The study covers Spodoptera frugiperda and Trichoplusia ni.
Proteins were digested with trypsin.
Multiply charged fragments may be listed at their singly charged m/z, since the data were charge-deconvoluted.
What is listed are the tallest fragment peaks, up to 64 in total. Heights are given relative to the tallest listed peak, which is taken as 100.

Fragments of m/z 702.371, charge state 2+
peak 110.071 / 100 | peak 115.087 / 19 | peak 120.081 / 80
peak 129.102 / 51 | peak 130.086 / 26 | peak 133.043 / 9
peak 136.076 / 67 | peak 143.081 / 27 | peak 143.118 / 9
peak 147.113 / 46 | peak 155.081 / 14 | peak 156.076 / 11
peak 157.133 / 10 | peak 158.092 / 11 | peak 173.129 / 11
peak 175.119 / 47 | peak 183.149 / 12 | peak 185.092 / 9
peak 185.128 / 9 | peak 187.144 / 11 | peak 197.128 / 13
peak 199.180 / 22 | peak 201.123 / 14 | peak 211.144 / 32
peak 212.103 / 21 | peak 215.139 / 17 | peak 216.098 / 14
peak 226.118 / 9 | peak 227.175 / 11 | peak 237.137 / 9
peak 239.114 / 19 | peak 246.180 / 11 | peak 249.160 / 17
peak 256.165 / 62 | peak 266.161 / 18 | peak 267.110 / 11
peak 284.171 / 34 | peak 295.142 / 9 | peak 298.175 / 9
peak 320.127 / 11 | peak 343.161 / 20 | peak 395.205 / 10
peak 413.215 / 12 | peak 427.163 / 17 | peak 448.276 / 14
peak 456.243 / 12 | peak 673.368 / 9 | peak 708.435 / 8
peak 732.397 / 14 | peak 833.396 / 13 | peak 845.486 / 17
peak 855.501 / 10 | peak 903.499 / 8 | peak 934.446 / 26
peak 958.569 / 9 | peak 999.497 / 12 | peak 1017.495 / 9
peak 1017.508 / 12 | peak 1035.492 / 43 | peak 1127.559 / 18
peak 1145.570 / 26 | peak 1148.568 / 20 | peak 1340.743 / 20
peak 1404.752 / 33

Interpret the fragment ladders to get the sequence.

With a charge of 2+, the precursor at m/z 702.371 amounts to 1402.727 Da as a neutral molecule.

y series from the C-terminal end, starting value H2O + H+ (19.018):
y1 147.113: +128.095 = K
y2 284.171: +137.058 = H
y3 413.215: +129.044 = E
y5 673.368: +260.153 = maybe F + L/I; order not shown
y6 833.396: +160.028 = C(+57.02)
y7 934.446: +101.050 = T
y8 1035.492: +101.046 = T
y9 1148.568: +113.076 = L/I
The gap from the last y ion to the whole peptide (MH+) is 255.17, which corresponds to maybe R + V; order not shown

b series (read from the N-terminus; start 1.007, a proton):
b2 143.081: +142.074 = perhaps A + A
b3 256.165: +113.084 = L/I

Reading, N- to C-terminus: {142.074}LLTTC[+57.0215]{260.153}EHK (unresolved stretches are given as masses). Read L as L or I.

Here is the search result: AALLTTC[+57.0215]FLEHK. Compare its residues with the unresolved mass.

142.074: AA, 142.074 by calculation
260.153: FL, 260.152 by calculation
Whole peptide: calculated 1402.728 Da, measured 1402.727.

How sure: secure
Annotated peaks: 147.113 is y1; 284.171 is y2; 413.215 is y3; 673.368 is y5; 833.396 is y6; 934.446 is y7; 1035.492 is y8; 1148.568 is y9; 143.081 is b2; 256.165 is b3; 129.102 is y1-H2O; 130.086 is y1-NH3; 266.161 is y2-H2O; 395.205 is y3-H2O; 115.087 is a2; 157.133 is internal-AL-CO; 185.128 is internal-AL; 187.144 is internal-LT-CO; 197.128 is internal-LT-H2O; 199.180 is internal-LL-CO; 215.139 is internal-LT; 227.175 is internal-LL; 239.114 is internal-EH-CO; 267.110 is internal-EH; 110.071 is Imm-H; 120.081 is Imm-F; 133.043 is Imm-C(cam)